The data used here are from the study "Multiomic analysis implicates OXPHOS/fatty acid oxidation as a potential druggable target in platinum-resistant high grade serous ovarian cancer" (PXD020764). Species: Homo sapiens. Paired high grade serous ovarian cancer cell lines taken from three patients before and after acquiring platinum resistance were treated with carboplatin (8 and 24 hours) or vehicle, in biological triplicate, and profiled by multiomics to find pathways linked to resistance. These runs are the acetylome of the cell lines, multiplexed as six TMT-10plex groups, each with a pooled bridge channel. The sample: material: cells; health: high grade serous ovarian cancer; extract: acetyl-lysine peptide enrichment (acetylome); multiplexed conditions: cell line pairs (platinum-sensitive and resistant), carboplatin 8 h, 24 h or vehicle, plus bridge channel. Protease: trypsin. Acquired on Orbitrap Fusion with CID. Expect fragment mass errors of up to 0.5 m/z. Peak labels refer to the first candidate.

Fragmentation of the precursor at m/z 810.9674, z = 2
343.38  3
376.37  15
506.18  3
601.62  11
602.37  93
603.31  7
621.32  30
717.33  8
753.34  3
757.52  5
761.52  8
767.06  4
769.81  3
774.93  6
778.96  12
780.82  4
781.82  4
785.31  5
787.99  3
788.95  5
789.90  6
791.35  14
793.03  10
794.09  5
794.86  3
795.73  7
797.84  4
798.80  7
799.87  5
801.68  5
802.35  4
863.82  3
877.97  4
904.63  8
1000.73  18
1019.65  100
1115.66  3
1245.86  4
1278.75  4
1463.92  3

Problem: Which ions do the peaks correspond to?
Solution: 343.38 -> b1+, 376.37 -> y1+, 506.18 -> b2+, 602.37 -> y3+, 621.32 -> b3+, 717.33 -> y4+, 791.35 -> b4+, 904.63 -> b5+, 1000.73 -> y6+, 1019.65 -> b6+, 1115.66 -> y7+, 1245.86 -> b8+, 1278.75 -> y8+

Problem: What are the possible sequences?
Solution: (+229.16)-LYDK(+42.01)IDPEK(+229.16) [99%]

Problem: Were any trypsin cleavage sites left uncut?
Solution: Count: 0.

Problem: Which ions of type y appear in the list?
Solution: y1, y3, y4, y6, y7 and y8.